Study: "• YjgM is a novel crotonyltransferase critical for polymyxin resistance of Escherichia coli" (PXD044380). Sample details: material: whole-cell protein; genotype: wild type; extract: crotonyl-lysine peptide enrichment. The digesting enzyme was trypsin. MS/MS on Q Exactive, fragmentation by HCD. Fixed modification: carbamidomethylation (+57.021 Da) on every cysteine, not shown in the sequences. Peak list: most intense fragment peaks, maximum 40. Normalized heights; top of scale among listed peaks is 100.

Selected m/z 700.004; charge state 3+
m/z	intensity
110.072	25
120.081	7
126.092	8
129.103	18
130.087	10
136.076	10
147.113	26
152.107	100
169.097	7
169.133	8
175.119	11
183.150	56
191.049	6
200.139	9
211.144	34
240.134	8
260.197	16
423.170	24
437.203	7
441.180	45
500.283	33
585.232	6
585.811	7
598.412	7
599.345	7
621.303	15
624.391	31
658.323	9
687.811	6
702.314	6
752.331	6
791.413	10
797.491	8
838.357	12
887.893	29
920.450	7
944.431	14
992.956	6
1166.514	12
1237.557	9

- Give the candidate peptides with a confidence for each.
  IPIVGDEHADMEK[+42.0106]GTGCVK - probable, 90%

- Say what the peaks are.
  y(1) = 147.113 | y(6) = 621.303 | y(7) = 791.413 | y(8) = 920.450 | y(10) = 1166.514 | y(11) = 1237.557 | y(12)^2 = 687.811 | y(13)^2 = 752.331 | y(15)^2 = 838.357 | y(16)^2 = 887.893 | y(17)^2 = 944.431 | y(18)^2 = 992.956 | b(2) = 211.144 | y(1)-H2O = 129.103 | y(1)-NH3 = 130.087 | a(2) = 183.150 | imm. H = 110.072 | imm. K(ac)-NH3 = 126.092